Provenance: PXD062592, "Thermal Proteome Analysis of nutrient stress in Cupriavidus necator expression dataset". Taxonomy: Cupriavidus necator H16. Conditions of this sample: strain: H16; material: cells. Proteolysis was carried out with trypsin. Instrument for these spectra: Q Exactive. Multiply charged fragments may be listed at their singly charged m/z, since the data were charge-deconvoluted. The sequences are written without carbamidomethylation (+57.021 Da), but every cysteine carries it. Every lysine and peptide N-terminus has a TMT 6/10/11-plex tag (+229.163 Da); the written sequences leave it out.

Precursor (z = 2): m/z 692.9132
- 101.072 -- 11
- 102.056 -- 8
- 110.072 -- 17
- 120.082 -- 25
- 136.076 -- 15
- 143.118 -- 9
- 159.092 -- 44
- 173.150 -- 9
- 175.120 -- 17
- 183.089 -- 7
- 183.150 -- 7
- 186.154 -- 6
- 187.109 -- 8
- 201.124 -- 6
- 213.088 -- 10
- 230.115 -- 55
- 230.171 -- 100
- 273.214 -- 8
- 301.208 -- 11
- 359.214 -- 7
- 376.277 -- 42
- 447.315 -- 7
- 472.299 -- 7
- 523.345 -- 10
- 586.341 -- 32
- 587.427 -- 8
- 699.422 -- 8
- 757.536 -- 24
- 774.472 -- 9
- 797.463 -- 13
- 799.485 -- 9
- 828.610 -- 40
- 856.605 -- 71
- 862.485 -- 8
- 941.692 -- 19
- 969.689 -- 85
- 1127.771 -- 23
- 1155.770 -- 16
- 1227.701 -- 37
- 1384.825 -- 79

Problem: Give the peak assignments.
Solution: intact tag 230.171 | p 1384.825 | y1 376.277 | b4 586.341 | F immonium 120.082 | Y immonium 136.076 | b1 301.208 | y2 523.345 | y4 799.485 | b6 862.485 | b5 699.422 | a1 273.214

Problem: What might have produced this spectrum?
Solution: AGLDLYFK
Confidence in the match: very high